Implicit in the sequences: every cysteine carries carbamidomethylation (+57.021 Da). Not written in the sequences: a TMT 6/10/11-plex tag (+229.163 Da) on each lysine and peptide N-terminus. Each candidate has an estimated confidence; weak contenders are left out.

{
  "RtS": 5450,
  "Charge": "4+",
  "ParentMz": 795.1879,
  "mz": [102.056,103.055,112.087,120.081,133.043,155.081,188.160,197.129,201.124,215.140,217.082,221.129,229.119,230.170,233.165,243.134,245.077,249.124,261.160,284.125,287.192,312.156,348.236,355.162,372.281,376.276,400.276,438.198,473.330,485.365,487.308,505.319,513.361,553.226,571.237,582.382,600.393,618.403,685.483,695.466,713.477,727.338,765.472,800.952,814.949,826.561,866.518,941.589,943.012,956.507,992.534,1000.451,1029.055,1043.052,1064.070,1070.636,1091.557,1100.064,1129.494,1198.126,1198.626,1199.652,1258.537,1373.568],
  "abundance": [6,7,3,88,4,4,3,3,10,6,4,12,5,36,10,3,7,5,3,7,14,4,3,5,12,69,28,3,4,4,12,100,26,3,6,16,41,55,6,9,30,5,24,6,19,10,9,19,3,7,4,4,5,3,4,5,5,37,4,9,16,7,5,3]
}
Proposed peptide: GIISILDEECLRPGEATDLTFLEK
Probability: 99%
PTMs: only the fixed ones; Calculated mass: 3176.7045 Da; Mass error: +5.7 ppm; Intensity explained: 91%; From protein: Unconventional myosin-Ic (Myo1c, Q9WTI7); Protein positions: 489-512; Taxon: Mus musculus
Labelled peaks:
102.056 → imm(E)
112.087 → imm(R-NH3)
120.081 → imm(F)
133.043 → imm(C(cam))
155.081 → internal-PG
197.129 → internal-LT-H2O
201.124 → internal-IS
215.140 → internal-LT
217.082 → internal-TD
221.129 → internal-TF-CO
229.119 → internal-LD
230.170 → cleaved tag
233.165 → internal-FL-CO
243.134 → internal-LE
245.077 → internal-DE
249.124 → internal-TF
261.160 → internal-FL
284.125 → internal-PGE
287.192 → b(1)
355.162 → internal-PGEA
372.281 → a(2)
376.276 → y(1)
400.276 → b(2)
485.365 → a(3)
487.308 → y(2)-H2O
505.319 → y(2)
513.361 → b(3)
571.237 → internal-PGEATD
582.382 → b(4)-H2O
600.393 → b(4)
618.403 → y(3)
685.483 → a(5)
695.466 → b(5)-H2O
713.477 → b(5)
765.472 → y(4)
814.949 → b(12)++
826.561 → b(6)
866.518 → y(5)
941.589 → b(7)
956.507 → b(15)++
1070.636 → b(8)
1091.557 → b(18)-NH3++
1100.064 → b(18)++
1198.126 → b(20)-H2O++
1198.626 → b(20)-NH3++

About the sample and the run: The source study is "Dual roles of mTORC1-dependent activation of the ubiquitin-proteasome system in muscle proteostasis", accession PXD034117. The sample is from Mus musculus. Sample details: material: skeletal muscle. For digestion, trypsin was used. The experiment used Q Exactive HF as its mass spectrometer.